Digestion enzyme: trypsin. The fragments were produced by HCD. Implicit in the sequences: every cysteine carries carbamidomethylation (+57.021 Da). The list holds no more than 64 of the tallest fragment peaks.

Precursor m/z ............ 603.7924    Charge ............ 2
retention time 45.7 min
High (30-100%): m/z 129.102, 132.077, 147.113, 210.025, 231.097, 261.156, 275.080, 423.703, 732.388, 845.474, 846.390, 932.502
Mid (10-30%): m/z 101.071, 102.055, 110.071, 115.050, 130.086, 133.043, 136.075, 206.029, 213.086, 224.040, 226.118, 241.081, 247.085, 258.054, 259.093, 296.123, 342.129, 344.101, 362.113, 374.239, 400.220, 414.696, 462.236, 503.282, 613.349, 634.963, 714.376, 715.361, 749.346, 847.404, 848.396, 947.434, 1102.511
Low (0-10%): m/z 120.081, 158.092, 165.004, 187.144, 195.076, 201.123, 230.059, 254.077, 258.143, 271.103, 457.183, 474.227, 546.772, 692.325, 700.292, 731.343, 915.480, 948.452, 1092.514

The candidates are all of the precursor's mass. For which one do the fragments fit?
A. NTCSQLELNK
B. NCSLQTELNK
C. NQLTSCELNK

Answer B: NCSLQTELNK.

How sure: 99%
Marked peaks:
y1+: 147.113
y2+: 261.156
y3+: 374.239
y4+: 503.282
y6+: 732.388
y7+: 845.474
y8+: 932.502
y9++: 546.772
b2+: 275.080
b3+: 362.113
y1-H2O+: 129.102
y1-NH3+: 130.086
y6-H2O+: 714.376
y6-NH3+: 715.361
y8-NH3+: 915.480
b2-NH3+: 258.054
b3-H2O+: 344.101
b4-H2O+: 457.183
a2+: 247.085
immonium Q: 101.071
immonium E: 102.055
immonium C(cam): 133.043